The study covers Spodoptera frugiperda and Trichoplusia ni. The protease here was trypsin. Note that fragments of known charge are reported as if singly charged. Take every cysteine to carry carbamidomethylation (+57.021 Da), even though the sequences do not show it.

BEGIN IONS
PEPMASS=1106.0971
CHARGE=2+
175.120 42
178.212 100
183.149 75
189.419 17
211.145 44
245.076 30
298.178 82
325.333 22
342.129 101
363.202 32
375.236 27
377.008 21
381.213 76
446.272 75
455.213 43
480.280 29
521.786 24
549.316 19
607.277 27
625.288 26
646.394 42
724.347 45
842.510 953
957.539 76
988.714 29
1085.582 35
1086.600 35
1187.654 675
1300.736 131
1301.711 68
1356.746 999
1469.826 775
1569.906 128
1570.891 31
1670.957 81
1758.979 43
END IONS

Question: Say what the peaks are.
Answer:
| m/z | ion |
|---|---|
| 1356.746 | y13 |
| 842.510 | y8 |
| 1469.826 | y14 |
| 342.129 | b3 |
| 298.178 | int(PLS) |
| 957.539 | y9 |
| 446.272 | y4 |
| 183.149 | int(PL-CO) |
| 724.347 | b7-H2O |
| 211.145 | int(PL) |
| 455.213 | b4 |
| 175.120 | y1 |
| 646.394 | y6 |
| 1085.582 | y10 |
| 245.076 | b2 |
| 375.236 | y3 |
| 625.288 | b6-H2O |

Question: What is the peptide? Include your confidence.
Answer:
- DEPLSTVLGITQDPVSIASIR [0.99]

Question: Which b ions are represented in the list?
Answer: b2, b3 and b4.

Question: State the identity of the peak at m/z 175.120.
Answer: It is y1 at m/z 175.120: the last residue (R), charge 1+.

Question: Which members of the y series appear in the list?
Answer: y1, y3, y4, y6, y8, y9, y10, y13 and y14.